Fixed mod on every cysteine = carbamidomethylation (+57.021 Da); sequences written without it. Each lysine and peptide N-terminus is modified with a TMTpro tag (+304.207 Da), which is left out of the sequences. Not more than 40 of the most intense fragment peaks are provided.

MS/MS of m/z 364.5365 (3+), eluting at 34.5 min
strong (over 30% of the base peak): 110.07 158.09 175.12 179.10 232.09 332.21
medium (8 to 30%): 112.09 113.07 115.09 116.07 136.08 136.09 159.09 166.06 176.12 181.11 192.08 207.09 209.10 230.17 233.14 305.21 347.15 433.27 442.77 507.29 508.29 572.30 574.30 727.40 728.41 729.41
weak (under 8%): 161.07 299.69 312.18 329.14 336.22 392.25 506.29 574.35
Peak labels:
- imm. H, 110.07
- imm. R-NH3, 112.09
- y1-NH3+, 158.09
- y1+, 175.12
- whole tag, 305.21
- y2+, 312.18
- b2+, 433.27
Top hit: GAM[Oxidation]VTHR (confidence 90%)
Mods: oxidation on M3
Precursor mass error: -0.1 ppm
Explained intensity: 36%
Cleavages seen: 3 of 6
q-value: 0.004
Protein's organism: Homo sapiens

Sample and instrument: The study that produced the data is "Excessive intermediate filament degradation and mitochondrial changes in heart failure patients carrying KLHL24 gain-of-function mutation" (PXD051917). Species: Homo sapiens. Digestion enzyme: trypsin. The fragmentation method was HCD, and the measurements were made on Orbitrap Exploris 480.